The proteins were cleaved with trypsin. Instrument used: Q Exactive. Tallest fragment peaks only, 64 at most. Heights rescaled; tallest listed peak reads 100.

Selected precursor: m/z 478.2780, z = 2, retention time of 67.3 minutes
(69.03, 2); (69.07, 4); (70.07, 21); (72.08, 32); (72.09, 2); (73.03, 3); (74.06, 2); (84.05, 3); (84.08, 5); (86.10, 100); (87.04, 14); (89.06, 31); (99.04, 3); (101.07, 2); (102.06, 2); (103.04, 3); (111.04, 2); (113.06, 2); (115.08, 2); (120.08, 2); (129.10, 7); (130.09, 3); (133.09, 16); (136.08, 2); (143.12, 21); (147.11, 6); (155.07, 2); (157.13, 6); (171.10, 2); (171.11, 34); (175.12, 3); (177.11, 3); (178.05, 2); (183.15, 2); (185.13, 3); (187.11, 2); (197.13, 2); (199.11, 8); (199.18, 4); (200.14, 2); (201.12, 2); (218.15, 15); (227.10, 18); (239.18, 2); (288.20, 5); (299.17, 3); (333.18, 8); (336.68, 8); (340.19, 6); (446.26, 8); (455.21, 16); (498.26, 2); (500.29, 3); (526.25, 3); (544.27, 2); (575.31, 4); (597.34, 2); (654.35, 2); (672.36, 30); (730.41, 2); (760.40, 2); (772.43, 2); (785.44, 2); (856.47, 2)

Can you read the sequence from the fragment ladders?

Precursor at m/z 478.2780 and 2+, hence neutral mass 954.541 Da.

y-ion ladder, read starting at the C-terminus, from H2O plus a proton (19.018):
y1 147.11: +128.09 = K
y2 218.15: +71.04 = A
y3 333.18: +115.03 = D
y4 446.26: +113.08 = L/I
y5 575.31: +129.05 = E
y6 672.36: +97.05 = P
y7 785.44: +113.08 = L/I
y8 856.47: +71.03 = A
Beyond the last y ion, up to the whole peptide (MH+): 99.08 = V

matched_peptide = VAIPELDAK; calculated_mass = 954.539 Da. Caveat: nothing in these steps tells L from I.

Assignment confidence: 0.99
Annotation:
147.11,y1+
218.15,y2+
333.18,y3+
446.26,y4+
575.31,y5+
672.36,y6+
336.68,y6++
785.44,y7+
856.47,y8+
171.11,b2+
129.10,y1-H2O+
130.09,y1-NH3+
200.14,y2-H2O+
201.12,y2-NH3+
654.35,y6-H2O+
143.12,a2+
157.13,internal AI-CO
185.13,internal AI
199.11,internal PE-CO
227.10,internal PE
340.19,internal IPE
455.21,internal PELD
526.25,internal PELDA
70.07,imm P
72.08,imm V
84.05,imm E-H2O
84.08,imm K-NH3
86.10,imm L/I
102.06,imm E